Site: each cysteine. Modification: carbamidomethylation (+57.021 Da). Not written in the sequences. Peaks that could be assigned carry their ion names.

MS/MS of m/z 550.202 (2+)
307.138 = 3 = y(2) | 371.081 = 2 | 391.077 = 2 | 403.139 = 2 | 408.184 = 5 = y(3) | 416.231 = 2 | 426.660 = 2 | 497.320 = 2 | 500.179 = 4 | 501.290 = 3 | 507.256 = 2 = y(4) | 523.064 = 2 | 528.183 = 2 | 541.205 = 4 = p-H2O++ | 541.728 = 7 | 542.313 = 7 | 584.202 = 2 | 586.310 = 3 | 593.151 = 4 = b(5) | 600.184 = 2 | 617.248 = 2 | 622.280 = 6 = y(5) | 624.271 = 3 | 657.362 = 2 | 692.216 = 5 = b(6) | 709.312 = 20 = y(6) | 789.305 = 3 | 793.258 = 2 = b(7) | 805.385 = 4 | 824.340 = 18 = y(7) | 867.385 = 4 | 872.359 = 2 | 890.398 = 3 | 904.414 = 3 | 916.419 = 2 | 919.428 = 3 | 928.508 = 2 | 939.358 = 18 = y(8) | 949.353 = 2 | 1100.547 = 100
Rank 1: CDDSDVTCK
Confidence: 99%
Not ruled out: n/a
Modified residues: only the fixed ones; Elemental formula: C40H66N12O20S2; Calculated mass: 1098.3958 Da; Matched intensity: 33%; Bond coverage: 7 of 8; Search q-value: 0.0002; From protein: Uncharacterized protein (PDIGIT_LOCUS4528, A0A9W4U9X3); Protein positions: 42-50; Species: Periconia digitata; Observed mass: 1098.389 Da; Order not shown by the fragments: C8-K9

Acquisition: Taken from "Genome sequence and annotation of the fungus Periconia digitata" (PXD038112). This one is from Periconia digitata. Recorded for this sample: strain: Y3 (CNCM I-4278); material: mycelium. Digestion: trypsin. Acquired on timsTOF Pro.